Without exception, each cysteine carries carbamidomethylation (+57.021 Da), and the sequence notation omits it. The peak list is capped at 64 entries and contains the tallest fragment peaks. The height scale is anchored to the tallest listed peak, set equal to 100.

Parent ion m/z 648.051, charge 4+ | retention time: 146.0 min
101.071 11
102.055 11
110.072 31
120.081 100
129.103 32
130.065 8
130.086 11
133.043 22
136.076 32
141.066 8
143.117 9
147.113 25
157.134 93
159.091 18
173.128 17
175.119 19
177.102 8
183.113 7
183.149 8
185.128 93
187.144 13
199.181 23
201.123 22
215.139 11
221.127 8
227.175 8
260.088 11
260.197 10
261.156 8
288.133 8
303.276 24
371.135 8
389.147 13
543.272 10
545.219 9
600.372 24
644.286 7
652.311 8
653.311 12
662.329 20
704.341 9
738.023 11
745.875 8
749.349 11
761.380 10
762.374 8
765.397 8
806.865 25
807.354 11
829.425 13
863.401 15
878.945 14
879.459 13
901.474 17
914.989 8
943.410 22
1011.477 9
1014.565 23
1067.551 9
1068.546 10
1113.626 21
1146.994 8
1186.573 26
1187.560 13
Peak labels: 147.113 y1, 261.156 y2, 653.311 y5, 1186.573 y10, 749.349 y13²⁺, 806.865 y14²⁺, 863.401 y15²⁺, 943.410 y16²⁺, 185.128 b2, 129.103 y1-H2O, 130.086 y1-NH3, 157.134 a2, 173.128 int LS-CO, 183.113 int LS-H2O, 201.123 int LS, 260.088 int SDG, 389.147 int CID, 110.072 imm H, 120.081 imm F, 133.043 imm C(cam)
Top candidate: IALSDGFCIDSSHPHALDFMNNK
Probability: 90%
Competing matches: none close
Formula: C112H169N31O36S2
Calculated mass: 2588.1788 Da
Bonds covered: 9 of 22
Source protein: BTB/POZ domain-containing protein KCTD21 (KCTD21, Q4G0X4)
Organism: Homo sapiens
Residues the ladder does not order: I1-A2, L3-F7, S11-H13, P14-D18, F19-N21

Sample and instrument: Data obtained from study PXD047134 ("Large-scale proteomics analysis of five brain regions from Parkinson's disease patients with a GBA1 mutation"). The sample is from Homo sapiens. Non-targeted proteomics of post-mortem brain tissue from Parkinson's disease patients with a GBA1 mutation, idiopathic Parkinson's disease patients and matched controls. The study asks how protein levels and pathways differ between these groups across five brain regions. Experimental condition: material: brain tissue; clinical group: idiopathic Parkinson's disease. Proteolysis: trypsin. Fragmentation was carried out by HCD, with Q Exactive HF as the instrument.